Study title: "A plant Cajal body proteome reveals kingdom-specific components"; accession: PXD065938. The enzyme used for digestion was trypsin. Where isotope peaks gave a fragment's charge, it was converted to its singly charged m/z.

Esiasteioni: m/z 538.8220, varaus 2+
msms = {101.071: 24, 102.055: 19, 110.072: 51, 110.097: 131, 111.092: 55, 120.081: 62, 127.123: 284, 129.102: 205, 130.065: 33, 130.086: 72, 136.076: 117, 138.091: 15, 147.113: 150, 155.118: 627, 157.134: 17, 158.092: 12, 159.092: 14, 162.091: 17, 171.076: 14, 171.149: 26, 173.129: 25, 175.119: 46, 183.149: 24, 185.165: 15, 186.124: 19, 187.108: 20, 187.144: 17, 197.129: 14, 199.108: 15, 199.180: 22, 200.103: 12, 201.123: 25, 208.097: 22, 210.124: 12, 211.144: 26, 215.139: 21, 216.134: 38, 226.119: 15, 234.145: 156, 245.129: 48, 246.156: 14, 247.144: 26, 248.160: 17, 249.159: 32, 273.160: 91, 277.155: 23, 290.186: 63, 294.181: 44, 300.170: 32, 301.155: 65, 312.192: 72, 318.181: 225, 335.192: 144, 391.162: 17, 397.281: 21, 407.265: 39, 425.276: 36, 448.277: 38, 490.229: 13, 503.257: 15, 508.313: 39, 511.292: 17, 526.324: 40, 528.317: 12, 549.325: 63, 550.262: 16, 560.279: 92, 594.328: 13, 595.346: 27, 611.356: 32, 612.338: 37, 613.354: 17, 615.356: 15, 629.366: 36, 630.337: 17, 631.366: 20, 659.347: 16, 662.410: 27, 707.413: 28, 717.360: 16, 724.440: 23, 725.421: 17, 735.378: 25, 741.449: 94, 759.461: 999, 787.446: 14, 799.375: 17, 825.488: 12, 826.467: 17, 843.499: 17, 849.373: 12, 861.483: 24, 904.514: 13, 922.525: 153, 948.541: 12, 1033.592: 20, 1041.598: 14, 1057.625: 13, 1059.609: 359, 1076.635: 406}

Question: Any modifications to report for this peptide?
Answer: Affirmative: an acetaldehyde adduct on the N-terminus.

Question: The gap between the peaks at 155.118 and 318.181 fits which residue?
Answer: A gap of 163.063 fits tyrosine (Y), residue mass 163.063.

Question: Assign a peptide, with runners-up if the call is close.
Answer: [+26.0157]-KYPLTITSK (90%)

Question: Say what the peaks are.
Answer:
ion	m/z
y7	759.461
b1	155.118
precursor	1076.635
a1	127.123
b2	318.181
y1-H2O	129.102
y2	234.145
y8	922.525
y1	147.113
y3	335.192
immonium Y	136.076
y7-H2O	741.449
y1-NH3	130.086
internal PLT	312.192
b2-NH3	301.155
a2	290.186
y5	549.325
internal PLT-H2O	294.181
internal PLTIT	526.324
y4	448.277
y2-H2O	216.134
b5-NH3	612.338
internal PLTI	425.276
b5	629.366
b2-H2O	300.170
b5-H2O	611.356
y6	662.410
internal PL	211.144
internal PL-CO	183.149
b6-H2O	724.440
internal LT	215.139
internal PLTITS	613.354
internal LT-CO	187.144
b6-NH3	725.421
b4-NH3	511.292
b7-NH3	826.467
b7	843.499
internal LT-H2O	197.129
y8-H2O	904.514
b4	528.317
b7-H2O	825.488

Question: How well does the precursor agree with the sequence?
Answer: Calc. m/z 538.8211, error +1.6 ppm.

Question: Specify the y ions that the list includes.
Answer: y1, y2, y3, y4, y5, y6, y7 and y8.

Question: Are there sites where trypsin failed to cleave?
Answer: 1 left uncut: after K1.

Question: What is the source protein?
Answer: Peptide-N4-(N-acetyl-beta- glucosaminyl)asparagine amidase A-like (LOC104220039, A0A1U7W3D8, Nicotiana sylvestris), residues 468 to 476; it is shared, with other genes numbering 1.